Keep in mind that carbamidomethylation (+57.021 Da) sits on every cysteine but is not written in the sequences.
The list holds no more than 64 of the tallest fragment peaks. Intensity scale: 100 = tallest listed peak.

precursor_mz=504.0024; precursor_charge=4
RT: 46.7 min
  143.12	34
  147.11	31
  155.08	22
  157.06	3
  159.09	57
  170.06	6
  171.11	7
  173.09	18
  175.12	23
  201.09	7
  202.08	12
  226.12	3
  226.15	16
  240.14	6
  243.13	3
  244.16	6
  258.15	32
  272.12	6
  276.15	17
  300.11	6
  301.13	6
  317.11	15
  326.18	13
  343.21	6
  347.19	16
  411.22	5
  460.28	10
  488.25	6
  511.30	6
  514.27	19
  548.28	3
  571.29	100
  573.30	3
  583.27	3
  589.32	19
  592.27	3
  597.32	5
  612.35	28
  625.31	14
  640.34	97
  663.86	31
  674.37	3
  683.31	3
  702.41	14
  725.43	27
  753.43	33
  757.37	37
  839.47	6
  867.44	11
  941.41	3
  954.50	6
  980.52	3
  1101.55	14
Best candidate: EAAVSNDPKFDHIELAEK (99%)
Error: -2.3 ppm | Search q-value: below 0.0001 | Observed mass: 2011.980 Da
Fragment matches:
147.11: y(1)+
173.09: a(2)+
201.09: b(2)+
258.15: y(2)-H2O+
276.15: y(2)+
317.11: SND internal
347.19: y(3)+
411.22: y(7)-H2O++
460.28: y(4)+
488.25: DPKF internal
548.28: y(14)+++
589.32: y(5)+
625.31: PKFDH internal
663.86: y(11)++
702.41: y(6)+
839.47: y(7)+
954.50: y(8)+
1101.55: y(9)+
Probable second peptide in the scan: RIPSGELWGGNPAR [z=3] - y(1)+ 175.12, y(3)+ 343.21, b(5)+ 511.30, y(5)+ 514.27, y(6)+ 571.29, b(6)+ 640.34, b(7)+ 753.43, y(7)+ 757.37

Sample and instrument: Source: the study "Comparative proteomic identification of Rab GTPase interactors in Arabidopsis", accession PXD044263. The biological material was derived from Arabidopsis thaliana. Recorded for this sample: strain: Col-0; material: roots; treatment: naphthyl acetic acid; dose: 5 µM; time: 3 days after treatment (17 days growth); medium: 0.3x Murashige and Skoog, 1% sucrose, liquid; extract: anti-GFP co-immunoprecipitation of crosslinked microsomes. Proteins were digested with trypsin. Recorded on Q Exactive.